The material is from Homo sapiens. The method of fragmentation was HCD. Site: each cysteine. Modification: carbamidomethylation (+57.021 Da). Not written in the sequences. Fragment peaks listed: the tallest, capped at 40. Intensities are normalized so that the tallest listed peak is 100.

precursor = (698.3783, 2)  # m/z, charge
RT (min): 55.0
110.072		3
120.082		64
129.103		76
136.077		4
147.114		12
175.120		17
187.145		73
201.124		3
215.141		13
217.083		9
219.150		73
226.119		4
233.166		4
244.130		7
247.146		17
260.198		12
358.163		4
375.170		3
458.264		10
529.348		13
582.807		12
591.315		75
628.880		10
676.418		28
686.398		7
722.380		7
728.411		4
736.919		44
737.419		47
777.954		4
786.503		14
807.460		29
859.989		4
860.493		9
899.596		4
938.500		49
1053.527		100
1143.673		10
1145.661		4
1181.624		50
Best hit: TIKDMMFQLLR
Probability correct: 0.90
Modifications: none
Calculated monoisotopic mass: 1394.7414 Da
Interpreted peaks: y1 (175.120), y4 (529.348), y5 (676.418), y6 (807.460), y7 (938.500), y8 (1053.527), y9 (1181.624), y9 2+ (591.315), b2 (215.141), b4 (458.264), y9-NH3 2+ (582.807), a2 (187.145), internal KD (244.130), internal KDM (375.170), imm(F) (120.082)